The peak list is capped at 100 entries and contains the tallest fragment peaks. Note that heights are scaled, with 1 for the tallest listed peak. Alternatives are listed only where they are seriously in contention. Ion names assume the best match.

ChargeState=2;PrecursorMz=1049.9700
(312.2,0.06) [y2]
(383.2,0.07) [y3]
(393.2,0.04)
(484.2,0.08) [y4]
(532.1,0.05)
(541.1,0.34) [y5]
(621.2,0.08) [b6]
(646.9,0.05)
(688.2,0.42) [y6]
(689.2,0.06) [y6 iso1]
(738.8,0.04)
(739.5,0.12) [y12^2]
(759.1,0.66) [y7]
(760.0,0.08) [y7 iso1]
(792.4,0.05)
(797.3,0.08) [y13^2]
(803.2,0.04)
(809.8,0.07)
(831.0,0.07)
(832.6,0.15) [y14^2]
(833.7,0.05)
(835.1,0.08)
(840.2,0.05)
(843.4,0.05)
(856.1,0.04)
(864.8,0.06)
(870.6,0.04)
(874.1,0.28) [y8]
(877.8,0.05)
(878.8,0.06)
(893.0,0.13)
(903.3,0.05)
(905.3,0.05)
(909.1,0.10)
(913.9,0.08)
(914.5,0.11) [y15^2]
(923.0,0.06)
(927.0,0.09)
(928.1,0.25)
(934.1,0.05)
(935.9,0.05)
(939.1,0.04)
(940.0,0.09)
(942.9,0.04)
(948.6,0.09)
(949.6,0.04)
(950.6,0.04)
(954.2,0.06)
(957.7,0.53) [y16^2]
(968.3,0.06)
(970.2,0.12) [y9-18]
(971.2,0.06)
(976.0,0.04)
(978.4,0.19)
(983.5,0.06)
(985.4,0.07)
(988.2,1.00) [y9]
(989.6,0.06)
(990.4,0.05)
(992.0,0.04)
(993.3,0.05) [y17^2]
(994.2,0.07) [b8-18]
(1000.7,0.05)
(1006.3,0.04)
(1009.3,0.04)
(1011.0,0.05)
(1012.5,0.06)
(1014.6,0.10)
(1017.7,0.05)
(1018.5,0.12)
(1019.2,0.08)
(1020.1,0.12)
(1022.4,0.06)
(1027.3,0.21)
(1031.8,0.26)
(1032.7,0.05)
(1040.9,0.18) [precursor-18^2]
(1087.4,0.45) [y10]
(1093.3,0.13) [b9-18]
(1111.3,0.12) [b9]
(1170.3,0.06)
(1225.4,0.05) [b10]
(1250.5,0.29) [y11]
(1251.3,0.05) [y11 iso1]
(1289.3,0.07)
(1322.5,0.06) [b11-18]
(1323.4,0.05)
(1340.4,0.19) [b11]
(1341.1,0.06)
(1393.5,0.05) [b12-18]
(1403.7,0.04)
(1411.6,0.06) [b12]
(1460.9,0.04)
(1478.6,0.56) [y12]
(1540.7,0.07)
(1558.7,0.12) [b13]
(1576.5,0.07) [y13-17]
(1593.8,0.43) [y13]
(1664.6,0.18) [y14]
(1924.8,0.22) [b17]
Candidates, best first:
1) LASYADC(nem)YVNDAFGTAHR, 0.99
Elemental formula: C92H131N25O30S
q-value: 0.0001
Precursor neutral mass: 2097.925 Da
Residues the ladder does not order: none

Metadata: Proteins were cut into peptides with trypsin. The measurements used Orbitrap Fusion Lumos as the mass spectrometer and CID for fragmentation. Fragment m/z values are accurate only to about 0.5.